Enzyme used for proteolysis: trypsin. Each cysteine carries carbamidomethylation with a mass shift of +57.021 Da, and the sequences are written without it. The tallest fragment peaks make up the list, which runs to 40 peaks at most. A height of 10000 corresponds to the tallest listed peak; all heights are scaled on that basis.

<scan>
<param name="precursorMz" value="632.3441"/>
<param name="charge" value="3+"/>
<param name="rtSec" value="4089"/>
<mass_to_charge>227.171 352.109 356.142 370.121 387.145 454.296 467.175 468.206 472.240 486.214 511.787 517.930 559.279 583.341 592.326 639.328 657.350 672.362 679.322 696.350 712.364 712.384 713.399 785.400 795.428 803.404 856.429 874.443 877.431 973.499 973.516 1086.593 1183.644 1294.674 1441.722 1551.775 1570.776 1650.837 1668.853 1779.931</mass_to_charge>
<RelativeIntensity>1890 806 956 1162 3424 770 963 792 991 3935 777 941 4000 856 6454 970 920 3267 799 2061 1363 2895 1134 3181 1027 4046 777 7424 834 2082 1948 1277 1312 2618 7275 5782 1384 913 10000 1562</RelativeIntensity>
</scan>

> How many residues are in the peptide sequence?
A total of 17 residues.

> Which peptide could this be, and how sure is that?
{"LLVQEEPIVAMLSHSTK": "99%"}

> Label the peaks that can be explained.
1668.853 = y15, 874.443 = y8, 1441.722 = y13, 592.326 = y11(2+), 1551.775 = y14-H2O, 803.404 = y7, 559.279 = y5, 486.214 = int(VQEE), 672.362 = y6, 785.400 = y14(2+), 712.384 = b6, 1294.674 = y12-H2O, 973.516 = y9, 227.171 = b2, 712.364 = y13-H2O(2+), 1183.644 = y11, 1086.593 = y10, 356.142 = int(EEP), 1650.837 = y15-H2O, 583.341 = b5, 856.429 = y8-H2O, 454.296 = b4

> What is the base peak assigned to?
That peak, m/z 1668.853, is y15: the last 15 residues (VQEEPIVAMLSHSTK), charge 1+.

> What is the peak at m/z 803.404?
It is y7 at m/z 803.404: the last 7 residues (MLSHSTK), charge 1+.

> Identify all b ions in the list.
b2, b4, b5 and b6.

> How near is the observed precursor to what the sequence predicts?
theoretical_mz=632.3484; error=-6.8 ppm.